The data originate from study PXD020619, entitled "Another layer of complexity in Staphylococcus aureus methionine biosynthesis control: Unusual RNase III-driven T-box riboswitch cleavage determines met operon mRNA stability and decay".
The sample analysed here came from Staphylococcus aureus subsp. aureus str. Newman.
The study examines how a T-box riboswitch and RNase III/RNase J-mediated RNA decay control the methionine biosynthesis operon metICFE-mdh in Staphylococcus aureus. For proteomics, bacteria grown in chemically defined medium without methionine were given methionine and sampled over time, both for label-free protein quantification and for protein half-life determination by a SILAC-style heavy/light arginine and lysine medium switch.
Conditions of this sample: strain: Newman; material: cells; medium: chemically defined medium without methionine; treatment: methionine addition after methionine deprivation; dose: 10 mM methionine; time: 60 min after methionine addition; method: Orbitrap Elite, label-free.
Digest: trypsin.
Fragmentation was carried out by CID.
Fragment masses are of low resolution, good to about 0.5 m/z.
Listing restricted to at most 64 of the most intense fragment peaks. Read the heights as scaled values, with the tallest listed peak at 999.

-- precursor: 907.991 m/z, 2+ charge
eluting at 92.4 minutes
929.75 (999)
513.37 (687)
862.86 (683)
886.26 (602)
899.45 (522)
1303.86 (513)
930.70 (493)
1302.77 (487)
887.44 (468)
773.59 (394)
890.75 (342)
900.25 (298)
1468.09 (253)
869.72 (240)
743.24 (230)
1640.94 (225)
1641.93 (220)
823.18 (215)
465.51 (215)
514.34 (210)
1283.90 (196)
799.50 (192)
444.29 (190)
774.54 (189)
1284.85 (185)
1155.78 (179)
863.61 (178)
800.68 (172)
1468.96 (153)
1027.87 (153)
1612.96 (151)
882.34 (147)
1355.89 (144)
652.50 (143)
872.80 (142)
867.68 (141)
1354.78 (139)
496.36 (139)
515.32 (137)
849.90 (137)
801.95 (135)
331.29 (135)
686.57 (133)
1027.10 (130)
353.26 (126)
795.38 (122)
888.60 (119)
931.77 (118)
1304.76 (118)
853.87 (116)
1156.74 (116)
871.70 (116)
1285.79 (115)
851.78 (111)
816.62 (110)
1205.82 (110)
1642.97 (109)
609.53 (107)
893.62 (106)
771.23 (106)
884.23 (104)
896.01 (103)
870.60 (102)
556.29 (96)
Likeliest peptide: [Carbamidomethyl]-LC[Carbamidomethyl]LAQQDIFRPQLR (90%)
Modifications: carbamidomethylation on the N-terminus and carbamidomethylation on C2
Formula: C79H131N25O22S
Theoretical neutral mass: 1813.9621 Da
Bond coverage: 8 of 13
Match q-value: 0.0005
Annotated peaks: 513.37: y4+, 816.62: y6+ +FR, 929.75: y7+ +I, 465.51: y7++, 686.57: y11++, 743.24: y12++ +L, 823.18: y13++ +C[Carbamidomethyl], 331.29: b2+ +[Carbamidomethyl]-LC[Carbamidomethyl], 444.29: b3+ +L, 515.32: b4+ +A, 1302.77: b10+, 1640.94: b13+ +PQL, 496.36: y4-NH3+, 652.50: y5-NH3+, 799.50: y6-NH3+, 1354.78: y11-NH3+, 1612.96: a13+, 899.45: precursor-H2O++, 514.34: y4+ iso1, 930.70: y7+ iso1, 1355.89: y11-NH3+ iso1, 1641.93: b13+ iso1